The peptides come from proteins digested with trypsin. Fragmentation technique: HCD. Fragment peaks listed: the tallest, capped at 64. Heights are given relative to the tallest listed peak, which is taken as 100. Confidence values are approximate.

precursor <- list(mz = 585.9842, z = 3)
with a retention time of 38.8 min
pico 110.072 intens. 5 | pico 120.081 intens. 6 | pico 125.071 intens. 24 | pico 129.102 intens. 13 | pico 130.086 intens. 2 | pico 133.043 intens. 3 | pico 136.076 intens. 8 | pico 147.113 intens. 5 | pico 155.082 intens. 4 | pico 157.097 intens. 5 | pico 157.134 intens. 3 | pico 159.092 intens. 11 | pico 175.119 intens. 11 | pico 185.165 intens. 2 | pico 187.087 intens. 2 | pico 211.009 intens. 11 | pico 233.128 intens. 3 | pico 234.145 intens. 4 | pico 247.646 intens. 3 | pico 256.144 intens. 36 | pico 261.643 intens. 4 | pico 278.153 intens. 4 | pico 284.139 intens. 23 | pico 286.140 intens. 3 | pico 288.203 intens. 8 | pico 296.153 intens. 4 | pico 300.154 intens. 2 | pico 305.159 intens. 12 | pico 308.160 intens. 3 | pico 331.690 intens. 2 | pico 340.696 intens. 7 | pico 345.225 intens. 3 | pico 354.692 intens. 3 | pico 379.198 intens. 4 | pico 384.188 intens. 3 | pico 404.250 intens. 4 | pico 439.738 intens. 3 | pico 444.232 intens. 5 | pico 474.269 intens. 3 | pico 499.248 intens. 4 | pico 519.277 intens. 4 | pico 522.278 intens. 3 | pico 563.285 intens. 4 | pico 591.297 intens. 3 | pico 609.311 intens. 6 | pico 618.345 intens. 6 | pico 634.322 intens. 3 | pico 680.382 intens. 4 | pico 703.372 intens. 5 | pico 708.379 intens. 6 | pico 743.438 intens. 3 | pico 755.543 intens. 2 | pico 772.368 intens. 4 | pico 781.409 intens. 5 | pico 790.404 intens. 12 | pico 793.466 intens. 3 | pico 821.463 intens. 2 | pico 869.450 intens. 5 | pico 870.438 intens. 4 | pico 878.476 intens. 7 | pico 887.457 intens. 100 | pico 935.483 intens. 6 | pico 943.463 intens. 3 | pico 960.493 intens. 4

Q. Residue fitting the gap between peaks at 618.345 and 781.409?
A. Observed 163.064, residue mass 163.063, matched to tyrosine (Y).

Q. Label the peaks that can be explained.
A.
  110.072 H immonium
  120.081 b2-NH3++
  129.102 y1-H2O
  130.086 y1-NH3
  136.076 Y immonium
  147.113 y1
  234.145 y2
  261.643 b4++
  286.140 int. DGL
  296.153 b5-H2O++
  305.159 b5++
  354.692 b6++
  404.250 y4
  519.277 y5
  522.278 b4
  591.297 b5-H2O
  609.311 b5
  618.345 y6
  680.382 a6
  708.379 b6
  781.409 y7
  793.466 a7
  821.463 b7
  878.476 b8
  935.483 y9

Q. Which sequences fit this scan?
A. {"VREHSVLGPYVDGLSK": 0.99}

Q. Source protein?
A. Kinesin-like protein KIF13B (KIF13B, Q9NQT8, Homo sapiens), residues 173 to 188.

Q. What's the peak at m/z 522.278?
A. m/z 522.278 corresponds to b4, i.e. the first 4 residues (VREH), charge 1+.

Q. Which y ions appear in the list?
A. y1, y2, y4, y5, y6, y7 and y9.